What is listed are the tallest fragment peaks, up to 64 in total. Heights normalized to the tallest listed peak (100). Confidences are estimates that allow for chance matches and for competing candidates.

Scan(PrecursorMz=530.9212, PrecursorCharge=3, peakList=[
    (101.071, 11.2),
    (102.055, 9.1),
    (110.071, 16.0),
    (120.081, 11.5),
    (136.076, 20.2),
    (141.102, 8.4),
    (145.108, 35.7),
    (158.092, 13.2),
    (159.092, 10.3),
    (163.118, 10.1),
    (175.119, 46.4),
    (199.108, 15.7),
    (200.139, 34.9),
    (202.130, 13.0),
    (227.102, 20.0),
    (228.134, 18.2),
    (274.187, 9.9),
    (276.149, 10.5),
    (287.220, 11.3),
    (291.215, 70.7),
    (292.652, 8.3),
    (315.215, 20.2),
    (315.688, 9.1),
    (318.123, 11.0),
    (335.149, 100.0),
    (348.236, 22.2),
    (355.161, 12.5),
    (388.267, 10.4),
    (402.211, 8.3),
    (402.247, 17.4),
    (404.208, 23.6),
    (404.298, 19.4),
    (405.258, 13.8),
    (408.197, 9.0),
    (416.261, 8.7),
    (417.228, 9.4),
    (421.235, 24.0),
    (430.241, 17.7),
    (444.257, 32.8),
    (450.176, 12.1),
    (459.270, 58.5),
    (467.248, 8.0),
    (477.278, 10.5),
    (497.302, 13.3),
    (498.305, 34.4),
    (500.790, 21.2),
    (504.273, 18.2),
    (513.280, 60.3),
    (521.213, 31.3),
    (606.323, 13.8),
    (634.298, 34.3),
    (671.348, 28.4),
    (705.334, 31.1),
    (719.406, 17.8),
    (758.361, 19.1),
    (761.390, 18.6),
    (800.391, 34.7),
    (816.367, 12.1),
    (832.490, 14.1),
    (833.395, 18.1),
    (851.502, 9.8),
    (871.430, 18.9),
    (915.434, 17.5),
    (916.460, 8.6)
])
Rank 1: [iTRAQ4plex]-MQQPEQALADC[Carbamidomethyl]R, firm
Modified residues: an iTRAQ 4-plex tag on the N-terminus and carbamidomethylation on C11 | Formula: C61[13C]3H107N20[15N]O22S2 | Calculated mass: 1589.7412 Da | Explained intensity: 34% | Bonds covered: 9 of 11 | Source protein: E3 ubiquitin-protein ligase CHIP (Stub1, Q9WUD1) | Residues: 74-85 | Order not shown by the fragments: Q3-E5
Identified fragments:
Q immonium: 101.071
E immonium: 102.055
intact tag: 145.108
y1-NH3: 158.092
y1: 175.119
b1: 276.149
y2-NH3: 318.123
y2: 335.149
internal QPE: 355.161
b2: 404.208
y7-H2O²⁺: 408.197
y3: 450.176
a3: 504.273
y4: 521.213
y5: 634.298
y6: 705.334
b5: 758.361
y7-NH3: 816.367
y7: 833.395

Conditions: Species sampled: Mus musculus. Sample conditions: material: sperm; itraq mix: Cmtm4 knockout and wild type. The digestion used trypsin. What were the spectra measured on? Q Exactive.